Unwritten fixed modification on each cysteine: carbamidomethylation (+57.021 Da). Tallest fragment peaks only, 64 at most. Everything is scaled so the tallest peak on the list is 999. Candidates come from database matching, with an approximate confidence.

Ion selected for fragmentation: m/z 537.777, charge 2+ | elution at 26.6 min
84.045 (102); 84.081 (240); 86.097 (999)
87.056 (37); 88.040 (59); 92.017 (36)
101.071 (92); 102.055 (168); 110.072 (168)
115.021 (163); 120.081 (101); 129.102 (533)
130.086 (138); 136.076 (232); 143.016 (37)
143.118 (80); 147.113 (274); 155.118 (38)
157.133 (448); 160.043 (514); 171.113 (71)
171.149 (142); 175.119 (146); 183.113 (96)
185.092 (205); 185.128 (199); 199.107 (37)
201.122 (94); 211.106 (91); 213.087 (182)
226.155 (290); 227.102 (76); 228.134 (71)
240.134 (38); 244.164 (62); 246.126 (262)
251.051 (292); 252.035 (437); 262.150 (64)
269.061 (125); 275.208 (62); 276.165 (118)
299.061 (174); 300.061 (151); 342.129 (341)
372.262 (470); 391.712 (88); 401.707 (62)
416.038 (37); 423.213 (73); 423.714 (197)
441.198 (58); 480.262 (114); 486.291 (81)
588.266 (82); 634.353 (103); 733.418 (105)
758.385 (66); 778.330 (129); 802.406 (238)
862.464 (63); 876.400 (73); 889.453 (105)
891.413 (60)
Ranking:
1. DPEVFDPKK (0.99)
Modified residues: none
Explained intensity: 32%
Bonds covered: 8 of 8
Peak assignments: 84.045 is immonium E-H2O, 84.081 is immonium K-NH3, 88.040 is a1, 102.055 is immonium E, 120.081 is immonium F, 129.102 is y1-H2O, 130.086 is y1-NH3, 147.113 is y1, 185.092 is a2, 213.087 is b2, 275.208 is y2, 342.129 is b3, 372.262 is y3, 441.198 is b4, 480.262 is y8 2+, 588.266 is b5, 634.353 is y5, 733.418 is y6, 862.464 is y7

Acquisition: Experimental condition: organism: human gut metagenome; material: feces; clinical group: healthy; extract: protein fraction from sequential DNA/RNA/protein extraction, in-gel tryptic digest. Digestion of the proteins employed trypsin. The data come from Q Exactive HF.